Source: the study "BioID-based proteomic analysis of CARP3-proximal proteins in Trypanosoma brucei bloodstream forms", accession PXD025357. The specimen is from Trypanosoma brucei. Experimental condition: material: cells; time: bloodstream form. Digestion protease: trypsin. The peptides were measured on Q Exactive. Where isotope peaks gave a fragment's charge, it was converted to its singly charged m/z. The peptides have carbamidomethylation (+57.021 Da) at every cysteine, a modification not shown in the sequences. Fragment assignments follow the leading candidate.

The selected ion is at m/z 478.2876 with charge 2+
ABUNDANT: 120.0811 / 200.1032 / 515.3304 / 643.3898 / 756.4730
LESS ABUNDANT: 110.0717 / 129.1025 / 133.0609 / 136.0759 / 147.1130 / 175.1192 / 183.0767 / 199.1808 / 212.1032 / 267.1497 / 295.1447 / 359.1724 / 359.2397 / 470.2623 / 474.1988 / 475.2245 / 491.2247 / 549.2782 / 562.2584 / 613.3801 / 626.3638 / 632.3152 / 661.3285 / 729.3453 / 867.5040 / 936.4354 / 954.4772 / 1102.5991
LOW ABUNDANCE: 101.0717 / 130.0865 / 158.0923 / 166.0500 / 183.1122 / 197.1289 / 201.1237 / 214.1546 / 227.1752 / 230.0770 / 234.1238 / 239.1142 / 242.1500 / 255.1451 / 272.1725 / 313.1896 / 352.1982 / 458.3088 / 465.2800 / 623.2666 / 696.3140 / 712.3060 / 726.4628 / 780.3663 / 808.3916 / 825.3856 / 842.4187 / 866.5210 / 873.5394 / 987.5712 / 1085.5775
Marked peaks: 101.07 Q immonium; 158.09 y1-17; 175.12 y1; 183.08 b2-17; 200.10 b2; 313.19 b3; 359.24 y3; 458.31 y4; 515.33 y5; 626.36 y6-17; 643.39 y6; 756.47 y7; 867.50 y8-17
Candidate: AQIQGVALR
Estimated confidence: high
Next best: none
Formula: C41H74N14O12
Calculated monoisotopic mass: 954.5611 Da
Share of listed intensity explained: 37%
From protein: Uncharacterized protein (Tb11.18.0015, Q386U8)
Taxon: Trypanosoma brucei
Residues the ladder does not order: A1-Q2, A7-L8